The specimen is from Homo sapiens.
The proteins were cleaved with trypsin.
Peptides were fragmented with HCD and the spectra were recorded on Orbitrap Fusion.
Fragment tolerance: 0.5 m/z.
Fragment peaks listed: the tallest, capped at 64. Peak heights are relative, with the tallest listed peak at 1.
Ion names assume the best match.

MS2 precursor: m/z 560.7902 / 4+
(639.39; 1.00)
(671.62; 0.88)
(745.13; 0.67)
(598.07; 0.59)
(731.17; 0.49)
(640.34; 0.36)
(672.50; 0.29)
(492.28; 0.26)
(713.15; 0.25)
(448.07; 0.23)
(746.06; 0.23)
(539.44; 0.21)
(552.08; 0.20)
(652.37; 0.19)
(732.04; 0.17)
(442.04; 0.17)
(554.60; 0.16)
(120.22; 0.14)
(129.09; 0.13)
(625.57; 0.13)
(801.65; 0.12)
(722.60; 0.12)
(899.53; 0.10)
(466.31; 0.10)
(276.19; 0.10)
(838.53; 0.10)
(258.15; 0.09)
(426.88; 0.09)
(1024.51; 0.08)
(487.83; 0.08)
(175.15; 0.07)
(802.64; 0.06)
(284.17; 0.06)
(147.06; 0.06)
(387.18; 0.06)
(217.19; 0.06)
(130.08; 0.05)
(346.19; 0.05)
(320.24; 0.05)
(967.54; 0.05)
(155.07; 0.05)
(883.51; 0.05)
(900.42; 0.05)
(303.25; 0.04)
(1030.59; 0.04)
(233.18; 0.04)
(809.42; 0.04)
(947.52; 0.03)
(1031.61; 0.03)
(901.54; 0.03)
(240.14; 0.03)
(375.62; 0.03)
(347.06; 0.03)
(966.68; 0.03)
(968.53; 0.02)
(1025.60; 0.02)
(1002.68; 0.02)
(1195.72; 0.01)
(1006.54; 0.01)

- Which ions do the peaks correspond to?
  {"147.06": "y1", "276.19": "y2", "492.28": "y4", "639.39": "y5", "320.24": "y5 2+", "899.53": "y7", "652.37": "y11 2+", "598.07": "b12 2+", "671.62": "b13 2+", "448.07": "b13 3+", "745.13": "b14 2+", "801.65": "b15 2+", "129.09": "y1-H2O", "258.15": "y2-H2O", "387.18": "y3-H2O", "539.44": "b6-NH3", "303.25": "a4", "120.22": "immonium F", "640.34": "y5 isotope", "900.42": "y7 isotope"}

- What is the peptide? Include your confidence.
  GGSEKPKRPVSAM[Oxidation]FIFSEEK
Posterior probability: 99%
Also possible: none

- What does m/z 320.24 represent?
  The peak at m/z 320.24 is assigned to y5 2+, which represents the last 5 residues (FSEEK), charge 2+.

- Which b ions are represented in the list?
  b12, b13, b14 and b15.

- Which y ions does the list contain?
  y1, y2, y4, y5, y7 and y11.